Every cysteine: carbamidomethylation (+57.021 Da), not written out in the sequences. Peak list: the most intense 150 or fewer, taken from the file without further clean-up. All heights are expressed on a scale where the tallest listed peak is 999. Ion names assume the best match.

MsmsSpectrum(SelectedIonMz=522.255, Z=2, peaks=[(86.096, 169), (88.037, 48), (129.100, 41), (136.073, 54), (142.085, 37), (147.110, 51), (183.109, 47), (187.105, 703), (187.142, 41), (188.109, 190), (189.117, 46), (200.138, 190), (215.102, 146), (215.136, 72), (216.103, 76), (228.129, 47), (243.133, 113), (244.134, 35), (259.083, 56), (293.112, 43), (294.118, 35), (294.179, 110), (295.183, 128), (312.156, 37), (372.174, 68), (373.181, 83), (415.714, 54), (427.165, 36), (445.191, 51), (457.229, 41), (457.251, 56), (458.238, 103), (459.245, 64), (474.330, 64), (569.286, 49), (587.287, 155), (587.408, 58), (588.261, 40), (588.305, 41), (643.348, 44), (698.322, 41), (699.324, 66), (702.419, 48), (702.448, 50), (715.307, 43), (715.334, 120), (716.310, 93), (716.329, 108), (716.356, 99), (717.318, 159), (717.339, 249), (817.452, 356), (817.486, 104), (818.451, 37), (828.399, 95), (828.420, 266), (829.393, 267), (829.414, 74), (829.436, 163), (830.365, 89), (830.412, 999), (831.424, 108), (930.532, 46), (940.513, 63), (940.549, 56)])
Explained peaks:
187.105 a2
828.420 y6
188.109 a2 13C
86.096 imm. L/I
215.102 b2
715.334 y5
294.179 y2
372.174 internal IEE
457.251 y3
136.073 imm. Y
147.110 y1
457.229 b4
Likeliest peptide: DVIEEYFK isolated at M+1 - 0.85
Modified residues: none | Share of listed intensity explained: 27% | Bonds covered: 6 of 7 | Precursor neutral mass: 1042.495 Da (M+1 peak)

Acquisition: The sample is from Homo sapiens. Enzymatic digestion was performed using trypsin. The data come from TripleTOF 5600.